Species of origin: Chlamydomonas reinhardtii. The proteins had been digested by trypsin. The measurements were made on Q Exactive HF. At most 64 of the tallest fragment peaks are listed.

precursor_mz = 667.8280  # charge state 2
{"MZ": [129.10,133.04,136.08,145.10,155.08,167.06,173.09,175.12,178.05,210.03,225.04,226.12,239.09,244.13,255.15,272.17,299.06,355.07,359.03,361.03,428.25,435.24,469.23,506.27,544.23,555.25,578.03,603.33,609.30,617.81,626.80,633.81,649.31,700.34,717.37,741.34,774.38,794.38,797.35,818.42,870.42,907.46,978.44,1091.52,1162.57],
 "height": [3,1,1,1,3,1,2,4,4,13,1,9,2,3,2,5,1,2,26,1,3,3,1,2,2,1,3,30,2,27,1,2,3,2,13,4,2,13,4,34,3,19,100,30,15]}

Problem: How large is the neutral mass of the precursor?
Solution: 1333.641 Da, the result of (m/z minus 1.00728) times 2.

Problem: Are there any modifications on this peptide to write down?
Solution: Reportable modification: yes; carbamidomethylation on C5.

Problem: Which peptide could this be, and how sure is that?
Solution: ATALC[Carbamidomethyl]TNPAYPR
Posterior probability: 99%

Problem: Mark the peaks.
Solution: 175.12 [y1+], 272.17 [y2+], 435.24 [y3+], 506.27 [y4+], 603.33 [y5+], 717.37 [y6+], 818.42 [y7+], 978.44 [y8+], 1091.52 [y9+], 1162.57 [y10+], 173.09 [b2+], 244.13 [b3+], 255.15 [y2-NH3+], 700.34 [y6-NH3+], 155.08 [b2-H2O+], 226.12 [b3-H2O+], 145.10 [a2+], 133.04 [imm(C(cam))], 136.08 [imm(Y)]

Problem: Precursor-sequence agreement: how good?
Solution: Against the calculated m/z of 667.8297, the error is -2.6 ppm.

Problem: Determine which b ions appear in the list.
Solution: b2 and b3.